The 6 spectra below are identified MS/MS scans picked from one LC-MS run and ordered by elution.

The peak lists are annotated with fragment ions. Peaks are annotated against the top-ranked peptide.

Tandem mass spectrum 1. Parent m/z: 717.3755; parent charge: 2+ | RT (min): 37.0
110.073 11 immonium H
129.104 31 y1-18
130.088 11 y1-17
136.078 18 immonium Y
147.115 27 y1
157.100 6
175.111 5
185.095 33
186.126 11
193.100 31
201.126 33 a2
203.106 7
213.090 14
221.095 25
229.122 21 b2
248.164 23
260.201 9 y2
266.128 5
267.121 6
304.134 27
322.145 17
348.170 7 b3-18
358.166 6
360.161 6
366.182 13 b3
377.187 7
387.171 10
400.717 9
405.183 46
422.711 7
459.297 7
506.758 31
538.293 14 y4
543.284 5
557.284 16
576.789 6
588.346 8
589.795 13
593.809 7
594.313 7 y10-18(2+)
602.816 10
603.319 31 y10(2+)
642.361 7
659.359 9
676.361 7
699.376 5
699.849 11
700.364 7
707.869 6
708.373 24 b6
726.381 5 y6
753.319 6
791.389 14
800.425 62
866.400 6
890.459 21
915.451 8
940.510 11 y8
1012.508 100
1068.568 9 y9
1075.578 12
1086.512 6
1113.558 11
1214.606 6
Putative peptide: EVHQTLSTDYIK [strong]
Backbone bonds with an ion: 7 of 11 | Observed mass: 1432.736 Da
Another precursor seems to contribute: GYTTPDPDEAQIK/2 at m/z 717.85, with b2 = 221.095; b3 = 322.145; y4 = 459.297; y5 = 588.346; y7 = 800.425; y8 = 915.451; y9 = 1012.508; y10 = 1113.558; y11 = 1214.606

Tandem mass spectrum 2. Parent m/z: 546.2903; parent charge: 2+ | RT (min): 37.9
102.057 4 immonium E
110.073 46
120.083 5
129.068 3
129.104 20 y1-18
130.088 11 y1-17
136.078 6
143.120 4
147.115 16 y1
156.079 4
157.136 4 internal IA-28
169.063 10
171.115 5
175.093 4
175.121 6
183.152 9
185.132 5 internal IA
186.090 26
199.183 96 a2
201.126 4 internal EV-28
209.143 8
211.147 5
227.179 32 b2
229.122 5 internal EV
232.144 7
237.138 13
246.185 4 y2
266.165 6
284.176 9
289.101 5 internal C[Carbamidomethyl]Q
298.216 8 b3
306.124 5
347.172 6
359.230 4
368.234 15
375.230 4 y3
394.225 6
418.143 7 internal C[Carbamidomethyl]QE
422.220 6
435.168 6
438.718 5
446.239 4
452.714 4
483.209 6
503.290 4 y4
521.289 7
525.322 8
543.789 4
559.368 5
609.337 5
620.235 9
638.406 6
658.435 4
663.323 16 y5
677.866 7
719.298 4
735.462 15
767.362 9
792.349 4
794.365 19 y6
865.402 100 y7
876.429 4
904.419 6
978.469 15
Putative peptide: IIAMC[Carbamidomethyl]QEVK [very strong]
Backbone bonds with an ion: 7 of 8 | Observed mass: 1090.566 Da
Another precursor seems to contribute: GQVHVMDHPLIQHK/3 at m/z 546.96, with b2 = 186.090; y2 = 284.176; b4 = 422.220; b5 = 521.289; y4 = 525.322; y5 = 638.406; y6 = 735.462; b7 = 767.362; b8 = 904.419

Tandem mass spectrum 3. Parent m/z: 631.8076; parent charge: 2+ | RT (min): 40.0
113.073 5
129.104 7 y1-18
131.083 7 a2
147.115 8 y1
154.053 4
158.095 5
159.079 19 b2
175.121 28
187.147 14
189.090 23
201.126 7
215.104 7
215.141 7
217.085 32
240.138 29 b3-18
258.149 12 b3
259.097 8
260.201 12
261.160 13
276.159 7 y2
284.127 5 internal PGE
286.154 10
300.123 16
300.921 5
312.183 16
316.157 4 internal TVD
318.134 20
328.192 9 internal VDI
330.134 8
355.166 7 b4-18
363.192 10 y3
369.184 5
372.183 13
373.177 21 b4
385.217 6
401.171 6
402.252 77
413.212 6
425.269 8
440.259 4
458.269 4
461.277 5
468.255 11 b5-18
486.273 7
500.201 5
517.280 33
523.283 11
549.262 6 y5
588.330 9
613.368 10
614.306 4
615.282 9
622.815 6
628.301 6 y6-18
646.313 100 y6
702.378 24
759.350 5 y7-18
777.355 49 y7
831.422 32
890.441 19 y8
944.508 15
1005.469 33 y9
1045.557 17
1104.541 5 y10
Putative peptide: GTVDIMPGESEK [very strong]
Backbone bonds with an ion: 9 of 11 | From protein: Histidine--tRNA ligase (hisS, A0A1D2L7L8) | Location: 8-19 | Observed mass: 1261.601 Da

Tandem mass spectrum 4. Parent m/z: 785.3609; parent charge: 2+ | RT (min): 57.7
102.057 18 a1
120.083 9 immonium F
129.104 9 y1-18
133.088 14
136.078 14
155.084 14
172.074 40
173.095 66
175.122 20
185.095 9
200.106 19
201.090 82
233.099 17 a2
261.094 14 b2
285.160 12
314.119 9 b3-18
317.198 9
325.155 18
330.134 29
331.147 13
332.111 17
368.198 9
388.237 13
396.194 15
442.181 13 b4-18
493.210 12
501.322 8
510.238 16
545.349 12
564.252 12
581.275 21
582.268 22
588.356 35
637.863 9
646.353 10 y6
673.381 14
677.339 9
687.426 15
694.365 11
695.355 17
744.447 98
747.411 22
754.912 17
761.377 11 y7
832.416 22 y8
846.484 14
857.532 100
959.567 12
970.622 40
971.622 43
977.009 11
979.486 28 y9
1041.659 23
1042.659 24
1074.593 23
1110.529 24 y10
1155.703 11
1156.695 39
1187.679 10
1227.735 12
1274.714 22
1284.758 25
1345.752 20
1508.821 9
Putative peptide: EMAQMFADALEDAK [strong]
Backbone bonds with an ion: 6 of 13 | Observed mass: 1568.707 Da
Another precursor seems to contribute: GNLGANAILGVSIAAAR/2 at m/z 784.46, with b2 = 172.074; y1 = 175.122; b3 = 285.160; y3 = 317.198; y4 = 388.237; y5 = 501.322; y6 = 588.356; y7 = 687.426; y8 = 744.447; y9 = 857.532; y10 = 970.622; y11 = 1041.659; y12 = 1155.703

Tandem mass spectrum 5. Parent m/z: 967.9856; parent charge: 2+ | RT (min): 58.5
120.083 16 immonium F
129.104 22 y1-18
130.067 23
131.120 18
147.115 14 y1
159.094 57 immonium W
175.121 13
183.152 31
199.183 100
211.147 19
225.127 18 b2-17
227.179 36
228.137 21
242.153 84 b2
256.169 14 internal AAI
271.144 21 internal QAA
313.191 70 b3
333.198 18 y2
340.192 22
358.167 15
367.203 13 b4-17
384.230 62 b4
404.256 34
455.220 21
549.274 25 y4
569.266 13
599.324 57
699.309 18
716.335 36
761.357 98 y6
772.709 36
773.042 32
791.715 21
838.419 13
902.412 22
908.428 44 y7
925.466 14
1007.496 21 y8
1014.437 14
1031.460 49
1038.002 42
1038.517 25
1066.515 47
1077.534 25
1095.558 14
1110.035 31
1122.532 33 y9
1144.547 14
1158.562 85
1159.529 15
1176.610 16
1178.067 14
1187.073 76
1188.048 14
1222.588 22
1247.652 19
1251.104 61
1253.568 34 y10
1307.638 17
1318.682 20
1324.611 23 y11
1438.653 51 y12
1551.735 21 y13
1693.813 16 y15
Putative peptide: IQAAINAMDVFPDSEWK [very strong]
Backbone bonds with an ion: 13 of 16 | Observed mass: 1933.957 Da
Another precursor seems to contribute: IDELM[Oxidation]AAVDSYIPTPER/2 at m/z 968.49, with y1 = 175.121; b3 = 358.167; y5 = 599.324; y9 = 1077.534; y10 = 1176.610; y11 = 1247.652; y12 = 1318.682

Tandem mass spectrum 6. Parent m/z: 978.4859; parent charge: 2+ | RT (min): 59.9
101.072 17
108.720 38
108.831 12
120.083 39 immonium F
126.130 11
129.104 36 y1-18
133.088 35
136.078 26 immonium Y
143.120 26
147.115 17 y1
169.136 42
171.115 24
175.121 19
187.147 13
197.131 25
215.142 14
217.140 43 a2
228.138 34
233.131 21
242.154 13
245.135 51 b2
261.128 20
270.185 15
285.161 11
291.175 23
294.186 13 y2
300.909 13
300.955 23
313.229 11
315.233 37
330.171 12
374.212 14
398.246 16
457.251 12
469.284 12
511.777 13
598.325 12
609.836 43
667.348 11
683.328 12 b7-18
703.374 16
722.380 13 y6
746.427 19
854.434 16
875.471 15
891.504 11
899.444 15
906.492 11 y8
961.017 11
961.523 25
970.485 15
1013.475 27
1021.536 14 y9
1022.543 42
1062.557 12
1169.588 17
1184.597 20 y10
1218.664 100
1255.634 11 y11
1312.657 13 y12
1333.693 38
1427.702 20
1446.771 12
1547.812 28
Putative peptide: LMVDANGAYDLADVDVFK [very strong]
Backbone bonds with an ion: 9 of 17 | From protein: o-succinylbenzoate synthase (menC, A0A291BYF5) | Location: 186-203 | Observed mass: 1954.957 Da

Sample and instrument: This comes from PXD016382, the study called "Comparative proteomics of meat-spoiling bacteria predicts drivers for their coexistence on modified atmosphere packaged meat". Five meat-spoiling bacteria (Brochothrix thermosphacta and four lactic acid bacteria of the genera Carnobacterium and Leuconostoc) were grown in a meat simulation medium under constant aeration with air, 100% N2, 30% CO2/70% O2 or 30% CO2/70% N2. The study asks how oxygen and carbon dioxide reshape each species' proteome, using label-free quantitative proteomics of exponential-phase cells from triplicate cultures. Sample conditions: material: bacterial cells; medium: meat simulation medium; time: exponential growth phase. Peptides were produced with trypsin as the protease. Spectra from Q Exactive HF-X, fragmentation method HCD.